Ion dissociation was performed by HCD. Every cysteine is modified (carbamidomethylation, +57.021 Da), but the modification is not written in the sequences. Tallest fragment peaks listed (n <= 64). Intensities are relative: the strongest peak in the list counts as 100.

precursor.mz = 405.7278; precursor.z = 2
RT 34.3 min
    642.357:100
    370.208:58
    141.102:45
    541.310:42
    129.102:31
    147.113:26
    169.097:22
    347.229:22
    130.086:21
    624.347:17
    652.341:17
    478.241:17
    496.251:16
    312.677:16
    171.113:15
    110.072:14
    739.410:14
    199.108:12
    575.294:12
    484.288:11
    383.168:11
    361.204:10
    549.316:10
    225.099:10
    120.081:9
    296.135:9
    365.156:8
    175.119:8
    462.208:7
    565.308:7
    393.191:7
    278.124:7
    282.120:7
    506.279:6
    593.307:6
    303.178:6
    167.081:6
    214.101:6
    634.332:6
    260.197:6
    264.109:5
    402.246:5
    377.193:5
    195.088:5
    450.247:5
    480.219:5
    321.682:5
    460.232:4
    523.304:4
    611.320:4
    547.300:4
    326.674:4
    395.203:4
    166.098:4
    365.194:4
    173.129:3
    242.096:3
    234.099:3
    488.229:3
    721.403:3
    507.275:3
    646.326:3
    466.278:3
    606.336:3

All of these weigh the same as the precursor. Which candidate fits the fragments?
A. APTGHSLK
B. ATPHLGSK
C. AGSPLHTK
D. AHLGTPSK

A; APTGHSLK.

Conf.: 99%
Peak labels:
ion	m/z
immonium H	110.072
y1-18	129.102
y1-17	130.086
a2	141.102
y1	147.113
b2	169.097
int. PT-28	171.113
int. GH	195.088
int. PT	199.108
int. HS	225.099
y2	260.197
int. GHS-18	264.109
int. TGH-18	278.124
int. GHS	282.120
int. TGH	296.135
y6-18^2	312.677
y6^2	321.682
y3	347.229
y7-18^2	361.204
y7^2	370.208
int. TGHS	383.168
int. PTGH	393.191
int. GHSL	395.203
y4-18	466.278
int. PTGHS	480.219
y4	484.288
y5-18	523.304
y5	541.310
int. PTGHSL	593.307
y6-18	624.347
y6	642.357
b7-18	646.326
y7-18	721.403
y7	739.410